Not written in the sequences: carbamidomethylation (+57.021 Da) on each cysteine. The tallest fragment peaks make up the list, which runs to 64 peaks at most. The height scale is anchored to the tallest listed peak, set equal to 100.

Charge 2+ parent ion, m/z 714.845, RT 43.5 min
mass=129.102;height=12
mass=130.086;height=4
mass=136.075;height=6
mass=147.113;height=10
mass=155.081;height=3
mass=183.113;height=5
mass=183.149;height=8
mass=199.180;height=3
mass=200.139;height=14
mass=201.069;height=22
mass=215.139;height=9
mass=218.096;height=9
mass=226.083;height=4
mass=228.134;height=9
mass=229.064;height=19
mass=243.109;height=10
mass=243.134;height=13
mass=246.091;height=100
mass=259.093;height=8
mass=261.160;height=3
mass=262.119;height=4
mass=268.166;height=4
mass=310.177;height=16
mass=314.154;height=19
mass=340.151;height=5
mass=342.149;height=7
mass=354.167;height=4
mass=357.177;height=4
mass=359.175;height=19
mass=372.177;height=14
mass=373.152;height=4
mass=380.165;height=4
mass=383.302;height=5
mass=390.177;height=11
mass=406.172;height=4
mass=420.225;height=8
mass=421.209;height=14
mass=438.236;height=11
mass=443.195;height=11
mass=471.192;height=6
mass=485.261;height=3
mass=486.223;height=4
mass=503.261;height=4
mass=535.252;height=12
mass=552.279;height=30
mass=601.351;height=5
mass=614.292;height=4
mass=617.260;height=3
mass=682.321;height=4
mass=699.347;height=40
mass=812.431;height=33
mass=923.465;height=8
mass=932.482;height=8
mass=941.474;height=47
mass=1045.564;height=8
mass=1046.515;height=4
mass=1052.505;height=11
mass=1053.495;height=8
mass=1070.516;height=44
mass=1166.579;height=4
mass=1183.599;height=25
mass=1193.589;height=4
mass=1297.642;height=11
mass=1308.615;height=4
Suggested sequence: MNLEELFNQYK (prob. 99%)
Mods: none | Theoretical neutral mass: 1427.6755 Da | Backbone bonds with an ion: 10 of 10 | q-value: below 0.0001 | Protein: Peptidase family M14-like protein (Fjoh_2804, A5FG45) | Taxon: Flavobacterium johnsoniae | Measured neutral mass: 1427.675 Da
Annotated peaks: 246.091 -> b(2), 941.474 -> y(7), 1070.516 -> y(8), 699.347 -> y(5), 812.431 -> y(6), 552.279 -> y(4), 1183.599 -> y(9), 359.175 -> b(3), 229.064 -> b(2)-NH3, 310.177 -> y(2), 421.209 -> y(3)-NH3, 372.177 -> internal-LEE, 200.139 -> internal-NL-CO, 243.134 -> internal-LE, 129.102 -> y(1)-H2O, 535.252 -> y(4)-NH3, 390.177 -> internal-FNQ, 438.236 -> y(3), 1052.505 -> y(8)-H2O, 1297.642 -> y(10), 147.113 -> y(1), 243.109 -> internal-NQ, 215.139 -> internal-LE-CO, 228.134 -> internal-NL, 218.096 -> a(2), 420.225 -> y(3)-H2O, 923.465 -> y(7)-H2O, 259.093 -> internal-EE, 1053.495 -> y(8)-NH3, 342.149 -> b(3)-NH3, 136.075 -> immonium Y, 471.192 -> b(4)-NH3, 354.167 -> internal-LEE-H2O, 682.321 -> y(5)-NH3, 486.223 -> internal-NLEE, 357.177 -> internal-NLE, 130.086 -> y(1)-NH3, 406.172 -> internal-NQY, 1166.579 -> y(9)-NH3, 262.119 -> internal-FN, 503.261 -> internal-LFNQ, 617.260 -> b(5), 485.261 -> internal-LEEL, 261.160 -> internal-LF

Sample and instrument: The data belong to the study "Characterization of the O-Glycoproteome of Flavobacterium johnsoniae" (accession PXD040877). The sample originates from Flavobacterium johnsoniae UW101. Recorded for this sample: strain: UW101; extract: SDS-PAGE gel bands, trypsin digest. Protease used: trypsin. Instrument used: Orbitrap Fusion Lumos.